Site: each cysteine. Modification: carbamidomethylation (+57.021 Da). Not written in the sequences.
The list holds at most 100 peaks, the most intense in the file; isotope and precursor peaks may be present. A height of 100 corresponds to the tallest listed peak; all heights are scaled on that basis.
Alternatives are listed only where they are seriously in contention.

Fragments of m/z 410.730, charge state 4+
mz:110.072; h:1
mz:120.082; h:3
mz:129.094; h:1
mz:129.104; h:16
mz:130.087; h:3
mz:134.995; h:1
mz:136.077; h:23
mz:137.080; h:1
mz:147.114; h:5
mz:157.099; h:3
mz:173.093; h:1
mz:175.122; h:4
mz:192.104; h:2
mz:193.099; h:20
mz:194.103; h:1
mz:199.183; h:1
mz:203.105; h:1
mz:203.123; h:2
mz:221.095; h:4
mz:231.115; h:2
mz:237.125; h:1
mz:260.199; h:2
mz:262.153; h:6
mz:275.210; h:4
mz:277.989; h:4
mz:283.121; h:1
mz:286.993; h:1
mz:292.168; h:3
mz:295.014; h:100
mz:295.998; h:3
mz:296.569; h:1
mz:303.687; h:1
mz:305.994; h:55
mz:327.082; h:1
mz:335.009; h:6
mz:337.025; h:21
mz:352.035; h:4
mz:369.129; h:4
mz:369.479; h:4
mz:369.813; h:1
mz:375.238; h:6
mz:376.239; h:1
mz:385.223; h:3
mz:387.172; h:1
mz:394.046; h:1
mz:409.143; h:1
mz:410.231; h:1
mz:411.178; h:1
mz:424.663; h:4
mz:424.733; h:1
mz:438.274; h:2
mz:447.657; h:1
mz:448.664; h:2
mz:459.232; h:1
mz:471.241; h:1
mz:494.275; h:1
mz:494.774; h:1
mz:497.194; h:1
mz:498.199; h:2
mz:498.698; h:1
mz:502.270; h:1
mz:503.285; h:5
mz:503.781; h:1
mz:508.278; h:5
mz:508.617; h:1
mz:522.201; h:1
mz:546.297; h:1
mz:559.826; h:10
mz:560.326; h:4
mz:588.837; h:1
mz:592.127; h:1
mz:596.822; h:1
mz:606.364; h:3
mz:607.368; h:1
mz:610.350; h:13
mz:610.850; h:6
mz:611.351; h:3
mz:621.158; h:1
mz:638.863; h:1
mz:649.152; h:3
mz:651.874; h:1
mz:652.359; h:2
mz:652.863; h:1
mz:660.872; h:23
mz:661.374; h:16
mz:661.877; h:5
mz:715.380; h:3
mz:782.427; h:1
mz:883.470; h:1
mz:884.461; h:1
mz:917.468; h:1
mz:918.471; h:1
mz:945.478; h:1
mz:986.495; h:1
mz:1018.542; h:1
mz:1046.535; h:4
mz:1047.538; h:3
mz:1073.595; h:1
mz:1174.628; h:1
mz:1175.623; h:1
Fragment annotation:
- 147.114: y1
- 275.210: y2
- 438.274: y3
- 606.364: y5
- 303.687: y5^2+
- 503.285: y8^2+
- 559.826: y9^2+
- 610.350: y10^2+
- 660.872: y11^2+
- 157.099: b2
- 130.087: y1-17
- 494.275: y8-18^2+
- 494.774: y8-17^2+
- 651.874: y11-18^2+
- 652.359: y11-17^2+
- 129.104: a2
- 292.168: a3
- 136.077: immonium Y
- 137.080: immonium Y 13C
- 560.326: y9^2+ 13C
- 607.368: y5 13C
- 610.850: y10^2+ 13C
- 611.351: y10^2+ 13C2
- 652.863: y11-17^2+ 13C
- 661.374: y11^2+ 13C
- 661.877: y11^2+ 13C2
Putative peptide: VGYTTLNREPAYKK
Confidence: confident
Competing matches: none in contention
Molecular formula: C74H118N20O22
Calculated monoisotopic mass: 1638.8730 Da
Bonds covered: 9 of 13
Organism: Homo sapiens
Observed mass: 1638.891 Da

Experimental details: Source species: Homo sapiens. Precursor fragmentation: HCD.